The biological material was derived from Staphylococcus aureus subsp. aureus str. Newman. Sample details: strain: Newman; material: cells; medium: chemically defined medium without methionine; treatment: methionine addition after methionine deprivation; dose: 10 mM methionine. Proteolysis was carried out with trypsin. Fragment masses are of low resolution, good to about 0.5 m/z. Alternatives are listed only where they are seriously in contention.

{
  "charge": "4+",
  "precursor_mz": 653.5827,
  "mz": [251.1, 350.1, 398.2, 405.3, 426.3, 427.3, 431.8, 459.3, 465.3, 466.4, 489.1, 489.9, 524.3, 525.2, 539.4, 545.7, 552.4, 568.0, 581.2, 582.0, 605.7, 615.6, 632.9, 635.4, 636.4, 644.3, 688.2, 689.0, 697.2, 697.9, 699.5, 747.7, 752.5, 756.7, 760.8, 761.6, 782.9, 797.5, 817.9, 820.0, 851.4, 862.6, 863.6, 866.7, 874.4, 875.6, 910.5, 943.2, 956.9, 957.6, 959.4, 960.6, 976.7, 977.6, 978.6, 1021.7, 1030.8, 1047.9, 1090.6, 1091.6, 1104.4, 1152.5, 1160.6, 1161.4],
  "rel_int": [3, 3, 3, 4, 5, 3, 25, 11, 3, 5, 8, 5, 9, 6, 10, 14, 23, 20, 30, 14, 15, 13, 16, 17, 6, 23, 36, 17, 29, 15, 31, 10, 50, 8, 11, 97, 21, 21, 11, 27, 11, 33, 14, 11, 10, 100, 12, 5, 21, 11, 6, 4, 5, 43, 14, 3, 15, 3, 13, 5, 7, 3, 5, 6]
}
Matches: {"R(+10)GTTLEEIHNMTQIDYFFLHK(+8)": "firm"}
Mods: a heavy SILAC label on R1 and a heavy SILAC label on K21 | Chemical formula: C105[13C]12H177N25[15N]6O34S | Calculated mass: 2610.3020 Da | Error: -0.1 ppm | Cleavages seen: 13 of 20 | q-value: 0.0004 | Taxon: Staphylococcus aureus | Observed mass: 2610.302 Da
Assignments: 405.3 -> y3+; 552.4 -> y4+; 699.5 -> y5+; 862.6 -> y6+; 977.6 -> y7+; 1090.6 -> y8+; 782.9 -> y12++; 851.4 -> y13++; 568.0 -> y13+++; 605.7 -> y14+++; 426.3 -> b4+; 539.4 -> b5+; 797.5 -> b7+; 910.5 -> b8+; 524.3 -> b9++; 761.6 -> b13++; 817.9 -> b14++; 875.6 -> b15++; 956.9 -> b16++; 1030.8 -> b17++; 1104.4 -> b18++; 1160.6 -> b19++; 820.0 -> b20+++; 752.5 -> b13-H2O++; 1021.7 -> b17-H2O++; 431.8 -> y6++ or b11+++; 863.6 -> y6+ 13C; 978.6 -> y7+ 13C; 1091.6 -> y8+ 13C